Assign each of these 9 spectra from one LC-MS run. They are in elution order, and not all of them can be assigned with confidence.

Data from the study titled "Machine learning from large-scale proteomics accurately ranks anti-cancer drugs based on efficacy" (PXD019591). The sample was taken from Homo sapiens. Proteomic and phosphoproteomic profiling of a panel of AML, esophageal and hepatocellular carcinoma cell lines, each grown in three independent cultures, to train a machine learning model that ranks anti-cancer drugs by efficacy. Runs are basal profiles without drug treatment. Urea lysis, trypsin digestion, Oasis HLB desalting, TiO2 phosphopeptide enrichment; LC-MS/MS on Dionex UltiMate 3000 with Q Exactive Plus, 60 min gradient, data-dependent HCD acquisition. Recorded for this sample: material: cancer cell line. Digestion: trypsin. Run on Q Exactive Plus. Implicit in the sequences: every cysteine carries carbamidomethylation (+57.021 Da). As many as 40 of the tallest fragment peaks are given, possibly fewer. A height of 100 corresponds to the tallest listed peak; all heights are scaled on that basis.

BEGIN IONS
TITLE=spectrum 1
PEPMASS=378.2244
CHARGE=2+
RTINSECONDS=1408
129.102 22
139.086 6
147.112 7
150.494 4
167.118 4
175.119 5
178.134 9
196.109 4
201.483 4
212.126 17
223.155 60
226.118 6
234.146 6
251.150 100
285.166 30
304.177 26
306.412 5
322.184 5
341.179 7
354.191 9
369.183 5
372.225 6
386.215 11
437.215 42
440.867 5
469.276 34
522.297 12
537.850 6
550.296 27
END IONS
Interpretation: IHASISK
Conf.: uncertain
Precursor neutral mass: 754.434 Da
Explained peaks: y1 (147.112), y2 (234.146), b2 (251.150), b3 (322.184), b5 (522.297), y1-H2O (129.102), b3-H2O (304.177), b4-H2O^2 (196.109), a2 (223.155)

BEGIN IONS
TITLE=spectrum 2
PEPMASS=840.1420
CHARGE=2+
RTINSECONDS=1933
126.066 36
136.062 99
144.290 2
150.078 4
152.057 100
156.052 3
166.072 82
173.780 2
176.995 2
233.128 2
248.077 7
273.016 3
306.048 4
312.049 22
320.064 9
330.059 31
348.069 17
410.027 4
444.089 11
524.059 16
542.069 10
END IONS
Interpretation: no reliable match
Precursor neutral mass: 1678.269 Da

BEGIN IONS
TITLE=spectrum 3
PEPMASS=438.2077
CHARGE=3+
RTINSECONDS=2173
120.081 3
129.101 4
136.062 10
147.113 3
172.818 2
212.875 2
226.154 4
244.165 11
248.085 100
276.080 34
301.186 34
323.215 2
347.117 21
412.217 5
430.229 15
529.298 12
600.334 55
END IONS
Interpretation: EAPEPMELDGPK
Conf.: probable
Mods: none | Precursor error: -0.3 ppm | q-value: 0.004 | Precursor neutral mass: 1311.601 Da
Explained peaks: y1 (147.113), y2 (244.165), y3 (301.186), y5 (529.298), y1-H2O (129.101), y2-H2O (226.154)

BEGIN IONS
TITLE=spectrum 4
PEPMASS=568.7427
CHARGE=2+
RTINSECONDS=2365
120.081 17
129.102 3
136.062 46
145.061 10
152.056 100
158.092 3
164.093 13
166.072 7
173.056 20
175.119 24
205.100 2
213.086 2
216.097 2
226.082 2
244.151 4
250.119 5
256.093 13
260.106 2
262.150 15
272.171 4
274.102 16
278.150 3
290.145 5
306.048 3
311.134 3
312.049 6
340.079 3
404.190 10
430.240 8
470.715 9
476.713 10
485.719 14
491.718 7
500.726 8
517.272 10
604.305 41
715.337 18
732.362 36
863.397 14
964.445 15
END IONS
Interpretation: unidentified
Precursor neutral mass: 1135.471 Da

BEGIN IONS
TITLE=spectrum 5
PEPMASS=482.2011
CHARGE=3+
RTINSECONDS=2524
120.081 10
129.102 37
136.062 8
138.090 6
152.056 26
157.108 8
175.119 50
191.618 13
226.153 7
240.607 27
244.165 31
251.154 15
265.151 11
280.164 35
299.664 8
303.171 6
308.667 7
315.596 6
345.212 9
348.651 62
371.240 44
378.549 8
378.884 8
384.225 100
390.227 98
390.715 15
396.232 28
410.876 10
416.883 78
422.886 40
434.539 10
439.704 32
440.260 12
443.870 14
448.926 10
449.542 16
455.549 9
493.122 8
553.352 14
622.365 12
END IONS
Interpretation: unassigned
Precursor neutral mass: 1443.581 Da

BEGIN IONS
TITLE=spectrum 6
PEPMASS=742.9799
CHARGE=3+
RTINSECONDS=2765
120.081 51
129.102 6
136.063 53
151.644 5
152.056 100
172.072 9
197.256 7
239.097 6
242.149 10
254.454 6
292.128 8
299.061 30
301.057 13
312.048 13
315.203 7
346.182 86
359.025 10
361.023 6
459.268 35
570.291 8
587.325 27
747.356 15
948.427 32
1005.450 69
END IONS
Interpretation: LQS(+79.97)SSASYGGGFGGGSCQLGGGR
Conf.: outside chance
Alternative assignments: LQSS(+79.97)SASYGGGFGGGSCQLGGGR, outside chance; LQSSSAS(+79.97)YGGGFGGGSCQLGGGR, outside chance; LQSSS(+79.97)ASYGGGFGGGSCQLGGGR, outside chance
The fragments leave the site open.
Precursor neutral mass: 2225.918 Da
Explained peaks (first sequence): y4 (346.182), y5 (459.268), y6 (587.325), y7 (747.356), y10 (948.427), y11 (1005.450), b2 (242.149), y6-NH3 (570.291), int. GGG (172.072), imm F (120.081)

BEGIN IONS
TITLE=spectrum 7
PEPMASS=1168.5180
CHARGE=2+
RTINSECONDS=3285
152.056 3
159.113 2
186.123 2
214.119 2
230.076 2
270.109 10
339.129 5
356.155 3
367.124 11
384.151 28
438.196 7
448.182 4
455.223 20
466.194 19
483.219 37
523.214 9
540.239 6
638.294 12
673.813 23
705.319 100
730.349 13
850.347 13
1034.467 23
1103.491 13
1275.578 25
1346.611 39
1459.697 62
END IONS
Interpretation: not identified
Precursor neutral mass: 2335.021 Da

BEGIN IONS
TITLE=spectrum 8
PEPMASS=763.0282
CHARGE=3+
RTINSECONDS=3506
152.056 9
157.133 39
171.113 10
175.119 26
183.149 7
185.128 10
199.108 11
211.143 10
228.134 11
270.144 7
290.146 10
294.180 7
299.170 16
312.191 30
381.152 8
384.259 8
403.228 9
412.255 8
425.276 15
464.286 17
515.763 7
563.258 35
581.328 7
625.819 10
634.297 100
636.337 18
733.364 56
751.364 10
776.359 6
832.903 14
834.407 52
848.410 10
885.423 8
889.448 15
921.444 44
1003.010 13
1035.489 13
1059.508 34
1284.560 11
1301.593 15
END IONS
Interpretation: TPLLSSLS(+79.97)ATSNNSTVACIDR
Conf.: outside chance
Alternative assignments: TPLLSS(+79.97)LSATSNNSTVACIDR, outside chance; TPLLSSLSAT(+79.97)SNNSTVACIDR, outside chance; TPLLSSLSATS(+79.97)NNSTVACIDR, outside chance
The fragments leave the site open.
Precursor neutral mass: 2286.063 Da
Explained peaks (first sequence): y1 (175.119), y2 (290.146), y3 (403.228), y4 (563.258), y5 (634.297), y6 (733.364), y7 (834.407), y8 (921.444), y9 (1035.489), b2 (199.108), b3 (312.191), b4 (425.276), b3-H2O (294.180), b6-H2O (581.328), a2 (171.113), int. PL-CO (183.149), int. PL (211.143)

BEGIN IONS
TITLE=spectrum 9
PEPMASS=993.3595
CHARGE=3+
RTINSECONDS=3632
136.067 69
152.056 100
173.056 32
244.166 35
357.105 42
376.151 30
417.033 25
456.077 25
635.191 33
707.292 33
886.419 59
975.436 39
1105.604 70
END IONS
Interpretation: DGDS(+79.97)YDPYDFSDTEEEM(+15.99)PQVHT(+79.97)PK
Conf.: uncertain
Alternative assignments: DGDSYDPYDFS(+79.97)DTEEEM(+15.99)PQVHT(+79.97)PK, outside chance
The fragments leave the site open.
Precursor neutral mass: 2977.057 Da
Explained peaks (first sequence): y2 (244.166), y7 (886.419), b2 (173.056), b4-H3PO4 (357.105), b6-H3PO4 (635.191), int. YDP (376.151)